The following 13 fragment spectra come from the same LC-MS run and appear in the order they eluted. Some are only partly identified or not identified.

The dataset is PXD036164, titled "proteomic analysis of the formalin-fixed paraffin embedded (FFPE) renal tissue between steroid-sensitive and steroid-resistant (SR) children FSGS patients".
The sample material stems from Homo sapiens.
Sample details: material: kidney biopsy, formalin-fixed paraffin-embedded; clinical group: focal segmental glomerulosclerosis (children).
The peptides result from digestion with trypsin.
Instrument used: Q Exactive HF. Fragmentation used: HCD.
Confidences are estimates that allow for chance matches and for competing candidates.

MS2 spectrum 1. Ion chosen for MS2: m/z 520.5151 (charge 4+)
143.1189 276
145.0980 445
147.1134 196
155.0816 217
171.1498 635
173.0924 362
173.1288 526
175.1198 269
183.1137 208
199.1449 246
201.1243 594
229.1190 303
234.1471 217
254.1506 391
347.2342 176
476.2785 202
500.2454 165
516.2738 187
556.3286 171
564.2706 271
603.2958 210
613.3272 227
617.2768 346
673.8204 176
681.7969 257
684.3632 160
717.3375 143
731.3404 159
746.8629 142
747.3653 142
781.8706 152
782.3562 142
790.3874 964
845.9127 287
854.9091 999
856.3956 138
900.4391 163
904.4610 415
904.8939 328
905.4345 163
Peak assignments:
  147.1134 y1
  234.1471 y2
  347.2342 y3
  476.2785 y4
  613.3272 y5
  684.3632 y6
  900.4391 y8
  746.8629 y13++
  790.3874 y14++
  854.9091 y15++
  603.2958 y16+++
  173.0924 b2
  781.8706 y14-NH3++
  845.9127 y15-H2O++
  155.0816 b2-H2O
  254.1506 b3-H2O
  500.2454 b10-NH3++
  145.0980 a2
  171.1498 internal VV-CO
  173.1288 internal TV-CO
  183.1137 internal TV-H2O
  199.1449 internal VV
  201.1243 internal TV
  229.1190 internal VE
  747.3653 y13++ isotope
Best match: ATVVESSEK(me)AYSEAHEISK
Certainty: tentative, 60%
Also possible: ATVVESSE(me)KAYSEAHEISK [doubtful, 25%]
These differ only in where the modification sits.
Protein: 14-3-3 protein gamma (YWHAG, P61981)

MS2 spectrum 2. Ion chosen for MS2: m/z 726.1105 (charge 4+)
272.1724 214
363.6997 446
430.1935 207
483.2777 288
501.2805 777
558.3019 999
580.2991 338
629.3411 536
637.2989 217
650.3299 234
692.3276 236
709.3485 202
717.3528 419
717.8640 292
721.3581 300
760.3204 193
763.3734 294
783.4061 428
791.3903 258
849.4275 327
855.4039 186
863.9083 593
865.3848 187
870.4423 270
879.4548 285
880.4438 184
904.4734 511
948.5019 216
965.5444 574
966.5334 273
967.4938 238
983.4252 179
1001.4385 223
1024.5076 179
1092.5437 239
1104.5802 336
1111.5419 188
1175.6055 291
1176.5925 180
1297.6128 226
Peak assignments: none
Best match: unidentified

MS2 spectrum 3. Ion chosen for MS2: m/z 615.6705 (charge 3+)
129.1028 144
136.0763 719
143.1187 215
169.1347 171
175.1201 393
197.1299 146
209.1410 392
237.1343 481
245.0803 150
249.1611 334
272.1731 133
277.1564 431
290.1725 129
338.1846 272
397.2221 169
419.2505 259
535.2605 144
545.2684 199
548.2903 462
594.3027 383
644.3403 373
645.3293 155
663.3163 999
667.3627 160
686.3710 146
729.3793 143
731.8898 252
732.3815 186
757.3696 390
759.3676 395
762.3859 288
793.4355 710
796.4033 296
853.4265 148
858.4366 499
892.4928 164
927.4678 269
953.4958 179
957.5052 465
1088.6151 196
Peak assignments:
  175.1201 y1
  793.4355 y6
  397.2221 y6++
  1088.6151 y9
  594.3027 b5
  757.3696 b6
  953.4958 b8
  136.0763 immonium Y
Best match: RDPPQYPVVPVH(cam)LDR
Certainty: doubtful, 35%

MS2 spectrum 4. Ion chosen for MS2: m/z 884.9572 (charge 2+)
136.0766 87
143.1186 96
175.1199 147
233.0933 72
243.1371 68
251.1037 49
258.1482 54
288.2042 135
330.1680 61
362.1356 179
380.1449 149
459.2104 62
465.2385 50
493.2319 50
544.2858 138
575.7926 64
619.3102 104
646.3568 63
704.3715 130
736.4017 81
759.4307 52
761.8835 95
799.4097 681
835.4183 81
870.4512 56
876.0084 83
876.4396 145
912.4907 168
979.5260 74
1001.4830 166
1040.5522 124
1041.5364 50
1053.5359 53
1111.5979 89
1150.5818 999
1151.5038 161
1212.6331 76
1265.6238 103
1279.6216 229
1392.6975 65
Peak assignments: none
Best match: unidentified

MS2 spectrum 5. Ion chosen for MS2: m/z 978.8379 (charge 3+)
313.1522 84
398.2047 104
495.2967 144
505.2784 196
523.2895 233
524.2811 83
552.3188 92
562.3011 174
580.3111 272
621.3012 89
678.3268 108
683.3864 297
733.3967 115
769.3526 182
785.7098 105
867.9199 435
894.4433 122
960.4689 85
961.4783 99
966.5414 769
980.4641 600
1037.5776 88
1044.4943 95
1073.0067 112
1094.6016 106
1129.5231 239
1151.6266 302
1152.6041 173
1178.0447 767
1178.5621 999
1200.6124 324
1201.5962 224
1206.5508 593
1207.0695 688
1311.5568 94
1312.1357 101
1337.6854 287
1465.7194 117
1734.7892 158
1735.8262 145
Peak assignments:
  683.3864 y7
  966.5414 y10
  1037.5776 y11
  1094.6016 y12
  1151.6266 y13
  1337.6854 y15
  733.3967 y16++
  313.1522 b4
  523.2895 b6
  580.3111 b7
  1200.6124 b14
  505.2784 b6-H2O
  562.3011 b7-H2O
  495.2967 a6
  552.3188 a7
  398.2047 internal PGDK
Best match: GPTGPIGPP(ox)GPAGQPGDKGEGGAP(ox)GLP(ox)GIAGPR
Certainty: doubtful, 30%

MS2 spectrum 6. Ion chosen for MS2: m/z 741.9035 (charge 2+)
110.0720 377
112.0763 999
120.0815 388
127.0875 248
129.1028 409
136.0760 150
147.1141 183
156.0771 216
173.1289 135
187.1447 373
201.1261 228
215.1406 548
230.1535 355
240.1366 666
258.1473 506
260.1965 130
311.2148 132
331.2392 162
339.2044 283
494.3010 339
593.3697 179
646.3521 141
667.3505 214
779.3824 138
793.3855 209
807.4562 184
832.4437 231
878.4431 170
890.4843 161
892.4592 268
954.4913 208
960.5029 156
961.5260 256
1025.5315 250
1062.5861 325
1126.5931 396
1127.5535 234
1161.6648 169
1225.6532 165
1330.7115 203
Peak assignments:
  147.1141 y1
  260.1965 y2
  331.2392 y3
  494.3010 y4
  593.3697 y5
  807.4562 y7
  954.4913 y8
  1025.5315 y9
  1126.5931 y10
  1225.6532 y11
  258.1473 b2
  1062.5861 y10-CH4SO
  1161.6648 y11-CH4SO
  240.1366 b2-H2O
  339.2044 b3-H2O
  129.1028 a1
  230.1535 a2
  173.1289 internal TV-CO
  201.1261 internal TV
  136.0760 immonium Y
Best match: K(fo)TVTAM(ox)DVVYALK
Certainty: fairly confident, 90%
Protein: Histone H4 (H4C1, P62805)

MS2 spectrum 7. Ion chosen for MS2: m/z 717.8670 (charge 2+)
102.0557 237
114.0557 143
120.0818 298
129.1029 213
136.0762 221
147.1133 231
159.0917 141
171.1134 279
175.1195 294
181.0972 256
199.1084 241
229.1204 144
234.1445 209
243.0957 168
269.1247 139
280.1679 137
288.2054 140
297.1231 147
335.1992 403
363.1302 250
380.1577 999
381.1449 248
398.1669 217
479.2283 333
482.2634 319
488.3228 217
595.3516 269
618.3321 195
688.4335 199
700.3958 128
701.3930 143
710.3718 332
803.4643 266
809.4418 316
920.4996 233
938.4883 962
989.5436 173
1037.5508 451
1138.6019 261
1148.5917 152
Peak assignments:
  147.1133 y1
  234.1445 y2
  335.1992 y3
  482.2634 y4
  595.3516 y5
  710.3718 y6
  809.4418 y7
  938.4883 y8
  1037.5508 y9
  1138.6019 y10
  618.3321 y11++
  297.1231 b3
  398.1669 b4
  129.1029 y1-H2O
  380.1577 b4-H2O
  381.1449 b4-NH3
  479.2283 b5-H2O
  269.1247 a3
  171.1134 internal PT-CO
  181.0972 internal PT-H2O
  199.1084 internal PT
  229.1204 internal VE
  102.0557 immonium E
  120.0818 immonium F
Best match: (fo)-GNPTVEVDLFTSK
Certainty: fairly confident, 90%
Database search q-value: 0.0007; Protein: Alpha-enolase (ENO1, P06733)

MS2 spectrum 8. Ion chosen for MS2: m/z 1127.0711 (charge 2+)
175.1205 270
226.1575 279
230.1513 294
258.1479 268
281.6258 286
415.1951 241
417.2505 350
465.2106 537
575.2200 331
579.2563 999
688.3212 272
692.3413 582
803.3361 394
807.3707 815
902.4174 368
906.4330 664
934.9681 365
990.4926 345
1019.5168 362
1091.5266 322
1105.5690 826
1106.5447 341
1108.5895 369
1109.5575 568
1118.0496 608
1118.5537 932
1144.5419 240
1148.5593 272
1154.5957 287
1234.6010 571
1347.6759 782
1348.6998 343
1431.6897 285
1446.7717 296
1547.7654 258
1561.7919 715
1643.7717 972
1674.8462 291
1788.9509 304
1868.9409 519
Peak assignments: none
Best match: not identified

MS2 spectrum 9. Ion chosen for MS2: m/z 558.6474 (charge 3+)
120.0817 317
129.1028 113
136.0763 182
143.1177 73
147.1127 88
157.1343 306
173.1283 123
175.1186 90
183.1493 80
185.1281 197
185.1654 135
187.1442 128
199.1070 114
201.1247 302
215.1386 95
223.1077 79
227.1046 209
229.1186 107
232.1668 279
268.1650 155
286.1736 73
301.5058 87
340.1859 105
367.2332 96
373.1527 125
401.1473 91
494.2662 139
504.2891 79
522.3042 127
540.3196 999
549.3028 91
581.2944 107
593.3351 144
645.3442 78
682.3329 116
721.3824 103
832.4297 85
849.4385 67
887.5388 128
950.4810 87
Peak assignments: none
Best match: no reliable match

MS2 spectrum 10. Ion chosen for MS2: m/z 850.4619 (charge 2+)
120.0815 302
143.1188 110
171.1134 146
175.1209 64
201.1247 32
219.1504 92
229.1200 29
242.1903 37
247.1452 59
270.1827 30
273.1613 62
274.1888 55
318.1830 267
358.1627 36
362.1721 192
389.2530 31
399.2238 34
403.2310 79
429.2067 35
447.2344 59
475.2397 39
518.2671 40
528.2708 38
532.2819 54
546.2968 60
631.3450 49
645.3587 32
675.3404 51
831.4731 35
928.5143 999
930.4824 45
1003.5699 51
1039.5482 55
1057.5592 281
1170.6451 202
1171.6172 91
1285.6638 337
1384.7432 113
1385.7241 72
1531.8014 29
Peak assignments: none
Best match: not identified

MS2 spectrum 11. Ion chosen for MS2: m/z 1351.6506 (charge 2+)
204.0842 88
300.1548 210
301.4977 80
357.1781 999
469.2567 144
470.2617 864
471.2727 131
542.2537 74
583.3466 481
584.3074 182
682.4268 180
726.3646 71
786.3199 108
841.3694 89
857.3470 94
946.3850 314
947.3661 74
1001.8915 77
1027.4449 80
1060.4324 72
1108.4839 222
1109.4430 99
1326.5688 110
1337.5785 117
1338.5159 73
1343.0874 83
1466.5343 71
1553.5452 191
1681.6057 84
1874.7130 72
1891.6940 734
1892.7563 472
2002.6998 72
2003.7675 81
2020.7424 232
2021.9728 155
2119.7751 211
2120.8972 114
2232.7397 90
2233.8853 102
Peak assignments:
  469.2567 y3
  1108.4839 y9
  300.1548 b3
  357.1781 b4
  470.2617 b5
  583.3466 b6
Best match: (fo)-TVAGIIVEPIQSEGGDNHASDDFFR
Certainty: tentative, 40%

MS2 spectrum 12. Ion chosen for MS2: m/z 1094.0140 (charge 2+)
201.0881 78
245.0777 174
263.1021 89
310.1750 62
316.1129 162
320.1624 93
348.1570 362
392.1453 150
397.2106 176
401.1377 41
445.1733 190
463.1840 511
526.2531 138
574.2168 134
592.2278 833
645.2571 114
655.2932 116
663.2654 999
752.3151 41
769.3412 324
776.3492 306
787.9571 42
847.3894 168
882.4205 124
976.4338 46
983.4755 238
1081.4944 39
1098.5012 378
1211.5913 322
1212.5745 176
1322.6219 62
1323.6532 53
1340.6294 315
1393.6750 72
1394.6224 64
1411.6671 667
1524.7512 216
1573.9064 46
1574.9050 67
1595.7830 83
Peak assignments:
  310.1750 y2
  397.2106 y3
  526.2531 y4
  655.2932 y5
  769.3412 y6
  882.4205 y7
  983.4755 y8
  1098.5012 y9
  1211.5913 y10
  1340.6294 y11
  1411.6671 y12
  1524.7512 y13
  1595.7830 y14
  201.0881 b2
  348.1570 b3
  463.1840 b4
  592.2278 b5
  663.2654 b6
  776.3492 b7
  847.3894 b8
  976.4338 b9
  752.3151 y6-NH3
  1322.6219 y11-H2O
  445.1733 b4-H2O
  574.2168 b5-H2O
  645.2571 b6-H2O
  320.1624 a3
  245.0777 internal DE
  263.1021 internal FD
  316.1129 internal DEA
  392.1453 internal FDE
Best match: (fo)-TAFDEAIAELDTLNEESYK
Certainty: fairly confident, 90%
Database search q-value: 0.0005; Protein: 14-3-3 protein beta/alpha (YWHAB, P31946)

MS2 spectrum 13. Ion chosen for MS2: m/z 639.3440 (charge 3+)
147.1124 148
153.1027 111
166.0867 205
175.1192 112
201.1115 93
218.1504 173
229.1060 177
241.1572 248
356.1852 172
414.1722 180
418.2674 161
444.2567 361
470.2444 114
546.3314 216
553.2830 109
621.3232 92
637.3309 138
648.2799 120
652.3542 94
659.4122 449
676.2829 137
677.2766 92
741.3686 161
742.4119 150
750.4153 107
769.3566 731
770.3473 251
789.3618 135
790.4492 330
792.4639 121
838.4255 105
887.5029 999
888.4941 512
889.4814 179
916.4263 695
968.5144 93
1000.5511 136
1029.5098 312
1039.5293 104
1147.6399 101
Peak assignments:
  147.1124 y1
  218.1504 y2
  418.2674 y4
  546.3314 y5
  659.4122 y6
  790.4492 y7
  887.5029 y8
  444.2567 y8++
  1147.6399 y10
  838.4255 y14++
  241.1572 b2
  356.1852 b3
  769.3566 b6
  916.4263 b7
  1029.5098 b8
  741.3686 b12-NH3++
  470.2444 internal PMLQ
Best match: (fo)-VLDFEHFLPMLQTVAK
Certainty: fairly confident, 90%
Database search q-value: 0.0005; Protein: Myosin light polypeptide 6 (MYL6, P60660)